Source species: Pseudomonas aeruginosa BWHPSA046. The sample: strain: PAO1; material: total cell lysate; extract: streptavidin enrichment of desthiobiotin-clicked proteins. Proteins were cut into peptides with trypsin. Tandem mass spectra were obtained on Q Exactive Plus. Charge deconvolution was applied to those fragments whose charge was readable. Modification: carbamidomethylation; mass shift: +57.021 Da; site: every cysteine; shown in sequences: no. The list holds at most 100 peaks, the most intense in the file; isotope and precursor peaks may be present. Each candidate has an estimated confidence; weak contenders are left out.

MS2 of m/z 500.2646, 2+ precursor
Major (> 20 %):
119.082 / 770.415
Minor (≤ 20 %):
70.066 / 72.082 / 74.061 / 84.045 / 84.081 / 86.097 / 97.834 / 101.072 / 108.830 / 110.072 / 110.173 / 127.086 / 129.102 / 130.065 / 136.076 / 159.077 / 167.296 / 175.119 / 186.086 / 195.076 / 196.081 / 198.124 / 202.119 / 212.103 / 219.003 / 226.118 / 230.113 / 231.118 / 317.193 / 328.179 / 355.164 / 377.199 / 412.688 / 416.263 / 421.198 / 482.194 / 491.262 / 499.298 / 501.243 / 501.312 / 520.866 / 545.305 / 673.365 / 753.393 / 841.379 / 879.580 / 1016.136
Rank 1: TQPQEVAAR (0.99)
Modified residues: none
Elemental formula: C41H70N14O15
Matched intensity: 74%
Bonds covered: 6 of 8
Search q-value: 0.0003
Protein match: Serine--tRNA ligase (serS, Q9I0M6)
Location: 9-17
Order taken from the database: T1-Q2
Peak assignments: 70.066 immonium P, 72.082 immonium V, 74.061 a1, 84.045 immonium E-H2O, 101.072 immonium Q, 175.119 y1, 198.124 internal QP-CO, 202.119 a2, 212.103 b2-H2O, 226.118 internal QP, 230.113 b2, 231.118 b2 isotope, 317.193 y3, 328.179 y6-H2O^2, 355.164 internal PQE, 377.199 y7-NH3^2, 416.263 y4, 491.262 precursor-H2O^2, 545.305 y5, 673.365 y6, 753.393 y7-NH3, 770.415 y7